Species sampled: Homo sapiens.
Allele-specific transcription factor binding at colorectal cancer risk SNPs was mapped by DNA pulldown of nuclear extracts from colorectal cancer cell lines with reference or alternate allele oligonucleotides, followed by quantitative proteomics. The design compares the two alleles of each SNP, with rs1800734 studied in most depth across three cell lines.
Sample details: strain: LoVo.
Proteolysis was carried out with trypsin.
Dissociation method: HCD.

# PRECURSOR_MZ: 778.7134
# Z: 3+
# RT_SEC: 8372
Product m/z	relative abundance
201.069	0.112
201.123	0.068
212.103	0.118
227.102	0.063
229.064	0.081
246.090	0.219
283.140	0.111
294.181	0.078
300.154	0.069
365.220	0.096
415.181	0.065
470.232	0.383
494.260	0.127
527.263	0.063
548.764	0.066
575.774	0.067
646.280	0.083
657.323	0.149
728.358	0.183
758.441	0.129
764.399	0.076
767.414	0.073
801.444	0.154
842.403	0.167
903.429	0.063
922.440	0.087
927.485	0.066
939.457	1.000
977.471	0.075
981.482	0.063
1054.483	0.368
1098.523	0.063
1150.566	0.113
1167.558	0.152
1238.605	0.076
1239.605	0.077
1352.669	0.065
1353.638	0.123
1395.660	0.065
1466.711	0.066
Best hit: [Carbamyl]-MNSGAKHVLDALDPNAYEAFK [50%]; or MNSGAK[Carbamyl]HVLDALDPNAYEAFK [45%]
Same sequence; the site is what is uncertain.
Matched peaks (top candidate): 294.181 y2 +FK; 365.220 y3 +A; 494.260 y4 +E; 657.323 y5 +Y; 728.358 y6 +A; 842.403 y7 +N; 939.457 y8 +P; 470.232 y8²⁺; 1054.483 y9 +D; 1238.605 y11 +AL; 1353.638 y12 +D; 1466.711 y13 +L; 981.482 b9; 548.764 b10²⁺ +D; 1167.558 b11 +A; 1395.660 b13 +LD; 922.440 y8-NH3; 575.774 b11-NH3²⁺; 212.103 int. PN; 283.140 int. PNA; 300.154 int. LDA; 415.181 int. DALD; 646.280 int. PNAYEA; 1239.605 y11 13C